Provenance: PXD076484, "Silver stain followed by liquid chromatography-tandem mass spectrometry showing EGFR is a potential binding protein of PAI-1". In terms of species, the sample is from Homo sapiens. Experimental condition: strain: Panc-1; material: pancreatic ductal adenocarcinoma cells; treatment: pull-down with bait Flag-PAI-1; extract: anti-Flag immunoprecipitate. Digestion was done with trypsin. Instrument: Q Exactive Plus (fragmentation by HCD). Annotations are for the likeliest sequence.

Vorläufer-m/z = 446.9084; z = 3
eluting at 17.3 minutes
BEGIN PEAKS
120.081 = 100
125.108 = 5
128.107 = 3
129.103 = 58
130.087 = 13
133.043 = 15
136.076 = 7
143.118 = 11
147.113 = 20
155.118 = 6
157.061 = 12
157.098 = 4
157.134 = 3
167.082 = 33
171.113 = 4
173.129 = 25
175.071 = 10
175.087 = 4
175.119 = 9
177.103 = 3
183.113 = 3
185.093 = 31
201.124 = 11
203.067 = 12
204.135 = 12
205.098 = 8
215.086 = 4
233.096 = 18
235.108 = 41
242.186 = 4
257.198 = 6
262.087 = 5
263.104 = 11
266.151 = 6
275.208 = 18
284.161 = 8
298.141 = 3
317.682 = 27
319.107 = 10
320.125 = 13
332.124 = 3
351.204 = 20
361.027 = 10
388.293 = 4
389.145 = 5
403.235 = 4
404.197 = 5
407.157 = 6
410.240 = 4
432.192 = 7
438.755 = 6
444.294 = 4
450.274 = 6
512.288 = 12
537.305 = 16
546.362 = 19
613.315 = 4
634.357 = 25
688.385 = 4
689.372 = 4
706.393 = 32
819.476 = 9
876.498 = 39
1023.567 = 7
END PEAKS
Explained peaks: y1 +K (147.113); y2 +K (275.208); y3 +L (388.293); y5 +TG (546.362); y6 +C(cam) (706.393); y7 +L (819.476); y7++ (410.240); y8 +G (876.498); y8++ (438.755); y9 +F (1023.567); y9++ (512.288); y11++ +SD (613.315); b2 +LS (201.124); y1-H2O (129.103); y1-NH3 (130.087); y2-H2O (257.198); y6-H2O (688.385); y6-NH3 (689.372); b2-H2O (183.113); b3-H2O (298.141); a2 (173.129); internal C(cam)TG (319.107); internal DFG (320.125); internal SDFG (407.157); internal GLC(cam)T (432.192); immonium F (120.081); immonium C(cam) (133.043)
Peptide call: LSDFGLC(cam)TGLKK
ID confidence: 0.99
PTMs: carbamidomethylation on C7 | Theoretical neutral mass: 1337.7013 Da | Bond coverage: 10 of 11 | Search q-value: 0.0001 | Residues whose order the peaks leave open: T8-G9
Apparently also in the isolation window: EMPSVFGK/2 at m/z 447.72, with y2 (204.135); y3 (351.204); y4 (450.274); y5 (537.305); y6 (634.357)